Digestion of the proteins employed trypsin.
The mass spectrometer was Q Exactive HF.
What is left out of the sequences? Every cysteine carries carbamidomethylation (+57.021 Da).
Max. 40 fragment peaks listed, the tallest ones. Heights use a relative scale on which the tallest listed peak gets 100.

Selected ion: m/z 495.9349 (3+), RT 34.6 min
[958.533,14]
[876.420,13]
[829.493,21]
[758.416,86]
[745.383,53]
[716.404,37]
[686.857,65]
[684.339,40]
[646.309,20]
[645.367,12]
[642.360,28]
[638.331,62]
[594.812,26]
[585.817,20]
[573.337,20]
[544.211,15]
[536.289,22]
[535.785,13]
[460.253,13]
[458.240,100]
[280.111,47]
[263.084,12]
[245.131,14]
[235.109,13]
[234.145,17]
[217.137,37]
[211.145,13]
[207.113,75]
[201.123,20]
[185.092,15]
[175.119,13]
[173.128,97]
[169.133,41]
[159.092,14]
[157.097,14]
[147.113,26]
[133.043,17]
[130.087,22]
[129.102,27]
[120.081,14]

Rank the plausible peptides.
IPSTEEIADRINK
P(correct): 99%
Other candidates: none

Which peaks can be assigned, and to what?
129.10 -> y1-H2O; 130.09 -> y1-NH3; 147.11 -> y1; 211.15 -> b2; 458.24 -> y12+++; 594.81 -> y10++; 638.33 -> y11++; 645.37 -> y5; 686.86 -> y12++; 716.40 -> y6; 829.49 -> y7; 958.53 -> y8